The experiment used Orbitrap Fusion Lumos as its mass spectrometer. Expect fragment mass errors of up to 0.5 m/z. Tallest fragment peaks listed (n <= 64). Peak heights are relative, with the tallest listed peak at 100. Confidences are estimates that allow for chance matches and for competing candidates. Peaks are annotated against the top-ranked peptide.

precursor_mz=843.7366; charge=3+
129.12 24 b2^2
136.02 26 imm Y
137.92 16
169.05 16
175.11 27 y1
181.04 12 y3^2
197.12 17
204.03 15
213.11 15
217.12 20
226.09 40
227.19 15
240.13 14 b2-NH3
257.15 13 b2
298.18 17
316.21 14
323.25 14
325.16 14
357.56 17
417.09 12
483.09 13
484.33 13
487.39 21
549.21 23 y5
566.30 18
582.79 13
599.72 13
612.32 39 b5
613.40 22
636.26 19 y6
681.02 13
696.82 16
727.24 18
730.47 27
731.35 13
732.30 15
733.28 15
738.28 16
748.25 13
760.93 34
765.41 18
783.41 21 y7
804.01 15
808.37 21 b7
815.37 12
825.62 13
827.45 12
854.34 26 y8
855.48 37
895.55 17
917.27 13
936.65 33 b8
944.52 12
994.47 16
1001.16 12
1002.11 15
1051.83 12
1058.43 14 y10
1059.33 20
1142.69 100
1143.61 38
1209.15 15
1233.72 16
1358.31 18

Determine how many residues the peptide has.
Residues: 22.

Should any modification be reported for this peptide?
Yes. To report: oxidation on M14.

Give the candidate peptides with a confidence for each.
KQLIEPVQYDEQGM[Oxidation]AFSTSEGR
P(correct): 0.99

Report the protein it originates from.
Small ribosomal subunit protein uS9m (Mrps9, Q9D7N3), residues 248 to 269.